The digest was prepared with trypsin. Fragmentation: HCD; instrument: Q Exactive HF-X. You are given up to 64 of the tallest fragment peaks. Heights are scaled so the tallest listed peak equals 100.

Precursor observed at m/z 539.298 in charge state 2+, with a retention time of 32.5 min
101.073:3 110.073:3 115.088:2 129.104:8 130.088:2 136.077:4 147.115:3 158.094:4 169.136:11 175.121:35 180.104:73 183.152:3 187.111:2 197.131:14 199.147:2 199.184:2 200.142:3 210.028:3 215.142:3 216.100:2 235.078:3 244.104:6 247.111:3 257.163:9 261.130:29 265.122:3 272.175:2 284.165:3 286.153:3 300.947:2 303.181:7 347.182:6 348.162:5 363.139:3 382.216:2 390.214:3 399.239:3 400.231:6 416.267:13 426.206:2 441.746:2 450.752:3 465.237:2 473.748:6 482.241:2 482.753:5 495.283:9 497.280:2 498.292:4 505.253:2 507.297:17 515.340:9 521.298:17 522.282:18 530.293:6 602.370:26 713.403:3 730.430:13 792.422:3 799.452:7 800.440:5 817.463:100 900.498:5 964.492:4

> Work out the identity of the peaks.
101.073 = imm. Q | 158.094 = y1-NH3 | 175.121 = y1 | 187.111 = int SV | 197.131 = b2-CH4SO | 216.100 = int SQ | 235.078 = int M(+15.99)S | 261.130 = b2 | 284.165 = b3-CH4SO | 286.153 = y2-NH3 | 303.181 = y2 | 348.162 = b3 | 363.139 = int M(+15.99)SQ | 399.239 = y3-NH3 | 400.231 = y7-H2O^2+ | 416.267 = y3 | 450.752 = y8-CH4SO^2+ | 473.748 = y8-H2O^2+ | 482.753 = y8^2+ | 507.297 = p-CH4SO^2+ | 515.340 = y4 | 530.293 = p-H2O^2+ | 602.370 = y5 | 713.403 = y6-NH3 | 730.430 = y6 | 799.452 = y7-H2O | 800.440 = y7-NH3 | 817.463 = y7 | 900.498 = y8-CH4SO | 964.492 = y8

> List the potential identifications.
LM(+15.99)SQSVLQR
ID confidence: secure, 99%

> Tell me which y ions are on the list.
y1, y2, y3, y4, y5, y6, y7 and y8.